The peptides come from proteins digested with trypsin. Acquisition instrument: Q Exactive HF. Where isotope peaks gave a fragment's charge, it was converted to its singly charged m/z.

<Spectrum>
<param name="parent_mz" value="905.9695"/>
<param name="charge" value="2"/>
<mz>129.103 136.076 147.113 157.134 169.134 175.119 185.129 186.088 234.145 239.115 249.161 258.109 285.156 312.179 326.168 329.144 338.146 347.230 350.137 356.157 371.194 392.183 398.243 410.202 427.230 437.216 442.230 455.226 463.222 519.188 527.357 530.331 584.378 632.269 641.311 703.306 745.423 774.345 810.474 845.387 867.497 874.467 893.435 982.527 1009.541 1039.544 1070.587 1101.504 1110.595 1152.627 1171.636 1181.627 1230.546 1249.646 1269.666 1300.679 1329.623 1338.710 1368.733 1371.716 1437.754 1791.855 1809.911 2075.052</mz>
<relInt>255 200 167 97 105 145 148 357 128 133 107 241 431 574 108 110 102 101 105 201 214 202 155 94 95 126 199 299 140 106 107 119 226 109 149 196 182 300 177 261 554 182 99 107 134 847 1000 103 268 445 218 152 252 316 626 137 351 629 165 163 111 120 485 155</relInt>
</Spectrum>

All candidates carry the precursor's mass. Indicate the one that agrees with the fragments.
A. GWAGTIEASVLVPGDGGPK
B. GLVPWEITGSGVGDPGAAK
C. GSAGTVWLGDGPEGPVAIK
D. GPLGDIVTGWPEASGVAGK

C.

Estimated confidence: firm
Annotation: y1 (147.113), y5 (527.357), y6 (584.378), y8 (810.474), y9 (867.497), y10 (982.527), y11 (1039.544), y12 (1152.627), y13 (1338.710), y1-H2O (129.103), b5-H2O (356.157), b6-H2O (455.226), b7-H2O (641.311)